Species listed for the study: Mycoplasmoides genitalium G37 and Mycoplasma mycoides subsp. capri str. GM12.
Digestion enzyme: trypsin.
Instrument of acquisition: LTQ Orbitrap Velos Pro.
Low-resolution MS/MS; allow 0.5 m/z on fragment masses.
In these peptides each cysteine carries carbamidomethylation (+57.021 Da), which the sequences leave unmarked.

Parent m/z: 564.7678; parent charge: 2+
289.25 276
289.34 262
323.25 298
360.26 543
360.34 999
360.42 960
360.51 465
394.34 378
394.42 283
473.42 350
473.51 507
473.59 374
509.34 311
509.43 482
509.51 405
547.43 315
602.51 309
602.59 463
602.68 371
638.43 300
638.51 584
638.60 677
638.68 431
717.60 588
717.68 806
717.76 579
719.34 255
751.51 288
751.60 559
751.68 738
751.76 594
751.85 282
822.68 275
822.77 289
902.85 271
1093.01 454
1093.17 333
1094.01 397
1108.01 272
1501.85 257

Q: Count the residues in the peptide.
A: Residues: 10.

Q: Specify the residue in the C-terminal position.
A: Residue: arginine (R).

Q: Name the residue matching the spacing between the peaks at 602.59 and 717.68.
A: Taking the difference yields 115.09, in agreement with aspartate (D), residue mass 115.03.

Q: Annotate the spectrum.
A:
289.25: y2
360.34: y3
473.51: y4
602.59: y5
717.68: y6
902.85: y8
323.25: b3-H2O
394.34: b4-H2O
509.43: b5-H2O
638.51: b6-H2O
751.60: b7-H2O
822.77: b8-H2O

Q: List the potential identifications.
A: EPNADEIANR
Conf.: 99%

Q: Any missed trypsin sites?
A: None.